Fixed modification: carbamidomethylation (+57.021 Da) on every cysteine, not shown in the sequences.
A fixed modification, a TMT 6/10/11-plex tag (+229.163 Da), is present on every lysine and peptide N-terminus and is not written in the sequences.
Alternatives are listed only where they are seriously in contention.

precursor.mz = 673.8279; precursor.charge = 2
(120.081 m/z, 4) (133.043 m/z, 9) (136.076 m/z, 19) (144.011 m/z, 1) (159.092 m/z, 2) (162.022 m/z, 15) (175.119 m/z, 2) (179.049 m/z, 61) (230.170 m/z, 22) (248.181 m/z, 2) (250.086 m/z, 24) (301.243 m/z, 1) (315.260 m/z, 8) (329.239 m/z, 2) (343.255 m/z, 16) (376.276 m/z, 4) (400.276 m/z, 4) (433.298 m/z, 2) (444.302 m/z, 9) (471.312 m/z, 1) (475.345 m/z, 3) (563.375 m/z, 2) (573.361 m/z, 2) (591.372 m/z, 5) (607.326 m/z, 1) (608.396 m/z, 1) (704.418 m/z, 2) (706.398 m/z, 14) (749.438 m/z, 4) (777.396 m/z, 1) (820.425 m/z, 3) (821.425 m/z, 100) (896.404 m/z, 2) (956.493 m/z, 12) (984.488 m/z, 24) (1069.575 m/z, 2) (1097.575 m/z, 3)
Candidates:
1. ITFDDYIAC, confident, 99%
Modifications: only the fixed ones
Formula: C58[13C]4H92N11[15N]O19S
Theoretical neutral mass: 1345.6427 Da
Precursor error: -1.1 ppm
Explained intensity: 86%
Protein match: Sorcin (SRI, P30626)
Location: 154-162
Taxon: Homo sapiens
Annotation: [(120.08, "imm F"), (133.04, "imm C(cam)"), (136.08, "imm Y"), (179.05, "y1"), (230.17, "tag ion"), (250.09, "y2"), (315.26, "a1"), (343.26, "b1"), (444.30, "b2"), (563.38, "a3"), (573.36, "b3-H2O"), (591.37, "b3"), (706.40, "b4"), (821.43, "b5"), (956.49, "a6"), (984.49, "b6"), (1069.58, "a7"), (1097.58, "b7")]

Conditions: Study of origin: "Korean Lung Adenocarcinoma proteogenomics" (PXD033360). Sample from Homo sapiens. Sample conditions: material: lung tissue; clinical group: never-smoker lung adenocarcinoma without EGFR or ALK alteration; extract: tryptic peptides, high-pH reversed-phase fraction, global proteome; fraction: 15. Enzyme used for proteolysis: trypsin. Fragment spectra were generated by HCD and measured on Q Exactive.